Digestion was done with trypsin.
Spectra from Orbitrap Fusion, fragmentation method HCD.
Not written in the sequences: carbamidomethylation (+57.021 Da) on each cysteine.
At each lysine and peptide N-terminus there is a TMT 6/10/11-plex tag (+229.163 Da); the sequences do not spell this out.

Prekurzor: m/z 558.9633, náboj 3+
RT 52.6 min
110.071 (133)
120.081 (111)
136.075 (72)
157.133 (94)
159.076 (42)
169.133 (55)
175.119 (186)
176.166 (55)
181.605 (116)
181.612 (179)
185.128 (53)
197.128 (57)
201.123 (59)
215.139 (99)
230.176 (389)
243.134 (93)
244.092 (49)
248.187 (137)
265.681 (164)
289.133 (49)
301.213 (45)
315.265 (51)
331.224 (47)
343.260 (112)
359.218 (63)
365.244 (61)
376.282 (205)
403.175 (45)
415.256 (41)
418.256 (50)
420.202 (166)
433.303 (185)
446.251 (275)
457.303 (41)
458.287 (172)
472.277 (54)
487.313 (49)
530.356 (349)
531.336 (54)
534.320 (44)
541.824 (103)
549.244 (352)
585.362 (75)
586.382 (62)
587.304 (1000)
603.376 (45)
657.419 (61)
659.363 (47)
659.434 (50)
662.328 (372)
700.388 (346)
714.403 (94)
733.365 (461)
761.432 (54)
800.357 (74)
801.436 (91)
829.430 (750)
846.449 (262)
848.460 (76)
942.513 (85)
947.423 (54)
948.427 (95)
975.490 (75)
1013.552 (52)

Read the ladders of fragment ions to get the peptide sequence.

The precursor is at m/z 558.9633, its charge is 3+, and its neutral mass is 1673.868 Da.

y series, read from the C-terminus, starting from water plus a proton (19.018):
y1 175.119: +156.101 = R
y3 420.202: +245.083 = possibly M + N (order not shown)
y4 549.244: +129.042 = E
y5 662.328: +113.084 = L/I
y6 733.365: +71.037 = A
y7 846.449: +113.084 = L/I
y8 975.490: +129.041 = E
The whole peptide (MH+) lies 699.39 above the last y ion, matching residues left unassigned

From the N-terminus, the b series, with one proton (1.007) as its origin:
b2 415.256: +414.249 = possibly A + N, or G + Q, after taking off the terminal +229.16 (order not shown)
b3 472.277: +57.021 = G
b4 587.304: +115.027 = D
b5 700.388: +113.084 = L/I
b6 829.430: +129.042 = E
b7 942.513: +113.083 = L/I
b8 1013.552: +71.039 = A

That gives [414.249 Da]GDLELALE[245.083 Da]R; these steps do not settle the rest. L is written for L/I.

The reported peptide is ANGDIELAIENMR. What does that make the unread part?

[TMT6plex]-AN accounts for the 414.249 gap (calc. 414.243).
NM accounts for the 245.083 gap (calc. 245.083).
The whole peptide comes to 1673.861 Da, against 1673.868 measured.

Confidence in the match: 0.99
Fragment annotation: internal-LA-CO at 157.133, y1 at 175.119, internal-LA at 185.128, internal-IE-CO at 215.139, internal-IE at 243.134, internal-EN at 244.092, y2-NH3 at 289.133, y3-NH3 at 403.175, b2 at 415.256, y3 at 420.202, b3 at 472.277, y4 at 549.244, b4 at 587.304, y5 at 662.328, b5 at 700.388, y6 at 733.365, a6 at 801.436, b6 at 829.430, y7 at 846.449, b7 at 942.513, y8 at 975.490, b8 at 1013.552